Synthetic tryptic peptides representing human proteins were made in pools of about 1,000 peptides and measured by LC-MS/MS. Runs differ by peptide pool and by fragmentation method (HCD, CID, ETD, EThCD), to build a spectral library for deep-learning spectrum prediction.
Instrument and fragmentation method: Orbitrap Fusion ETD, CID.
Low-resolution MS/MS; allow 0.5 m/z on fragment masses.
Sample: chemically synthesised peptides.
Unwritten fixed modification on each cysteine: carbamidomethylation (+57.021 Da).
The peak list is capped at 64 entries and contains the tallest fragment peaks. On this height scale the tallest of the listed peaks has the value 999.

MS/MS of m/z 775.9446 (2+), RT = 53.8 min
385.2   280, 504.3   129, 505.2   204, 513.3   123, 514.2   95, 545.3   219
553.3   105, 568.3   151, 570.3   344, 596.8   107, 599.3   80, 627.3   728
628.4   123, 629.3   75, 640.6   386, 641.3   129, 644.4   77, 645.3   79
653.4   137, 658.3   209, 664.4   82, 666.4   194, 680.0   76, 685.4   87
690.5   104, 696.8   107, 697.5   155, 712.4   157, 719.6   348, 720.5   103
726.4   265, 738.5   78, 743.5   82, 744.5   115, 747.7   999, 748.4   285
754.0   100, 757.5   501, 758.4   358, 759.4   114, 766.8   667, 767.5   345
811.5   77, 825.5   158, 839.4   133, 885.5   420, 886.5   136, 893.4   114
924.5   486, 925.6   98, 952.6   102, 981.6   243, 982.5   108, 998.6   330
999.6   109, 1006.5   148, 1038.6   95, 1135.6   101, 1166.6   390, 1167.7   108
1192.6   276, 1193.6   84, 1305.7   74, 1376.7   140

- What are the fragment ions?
  545.3 [y(4)] | 658.3 [y(5)] | 757.5 [y(6)] | 885.5 [y(7)] | 998.6 [y(8)] | 1135.6 [y(9)] | 568.3 [y(9) 2+] | 747.7 [y(13) 2+] | 553.3 [b(6)] | 666.4 [b(7)] | 893.4 [b(9)] | 1006.5 [b(10)] | 1376.7 [b(13)] | 981.6 [y(8)-NH3] | 738.5 [y(13)-H2O 2+] | 680.0 [b(13)-H2O 2+] | 596.8 [y(10) 2+ or b(11) 2+] | 653.4 [y(11) 2+ or b(12) 2+] | 1192.6 [y(10) or b(11)] | 766.8 [p-H2O 2+] | 886.5 [y(7) isotope] | 982.5 [y(8)-NH3 isotope] | 999.6 [y(8) isotope]

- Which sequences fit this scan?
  {"GTSLGHLQVLWLAR": 0.99}

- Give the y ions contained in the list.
  y4, y5, y6, y7, y8, y9 and y13.

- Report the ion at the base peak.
  m/z 747.7 corresponds to y(13) 2+, i.e. the last 13 residues (TSLGHLQVLWLAR), charge 2+.